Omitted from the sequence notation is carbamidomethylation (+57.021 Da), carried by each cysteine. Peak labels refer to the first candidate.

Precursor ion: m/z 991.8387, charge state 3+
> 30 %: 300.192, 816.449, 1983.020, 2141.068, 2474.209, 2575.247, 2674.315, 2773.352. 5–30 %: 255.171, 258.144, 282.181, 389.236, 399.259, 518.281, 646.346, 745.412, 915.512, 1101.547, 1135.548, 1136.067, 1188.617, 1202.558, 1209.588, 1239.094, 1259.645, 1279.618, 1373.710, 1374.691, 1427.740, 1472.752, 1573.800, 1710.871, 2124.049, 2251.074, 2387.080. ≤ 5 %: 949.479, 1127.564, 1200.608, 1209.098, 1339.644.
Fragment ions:
y3 +LEK	389.24
y4 +E	518.28
y5 +Q	646.35
y6 +V	745.41
y7 +A	816.45
y8 +V	915.51
y10 +SW	1188.62
y11 +A	1259.65
y12 +N	1373.71
y13 +V	1472.75
y14 +T	1573.80
y15 +H	1710.87
y19	2141.07
y20++ +E	1135.55
y21++ +F	1209.10
y22 +G	2474.21
y23 +T	2575.25
y24 +V	2674.32
y25 +V	2773.35
b3 +TVV	300.19
b4 +V	399.26
y2-H2O	258.14
y19-NH3	2124.05
y23-NH3++	1279.62
y26-H2O++	1427.74
b3-H2O	282.18
Rank 1: TVVVTGFEPFGEHTVNASWVAVQELEK
ID confidence: near certain
Modified residues: none
Molecular formula: C136H205N33O42
Theoretical neutral mass: 2972.4920 Da
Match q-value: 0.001
From protein: Pyroglutamyl-peptidase I (pgpep1, Q504F8)
Position in protein: 6-32
Measured neutral mass: 2972.494 Da
Order not shown by the fragments: T1-V2, P9-E12, S18-W19, L25-K27

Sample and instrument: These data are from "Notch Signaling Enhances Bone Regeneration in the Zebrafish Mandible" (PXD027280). The biological material was derived from Danio rerio. The sample: material: regenerating mandible tissue. The digest was prepared with trypsin. Instrument for these spectra: Q Exactive HF. Fragments with a clear isotope pattern were recalculated as singly charged ions.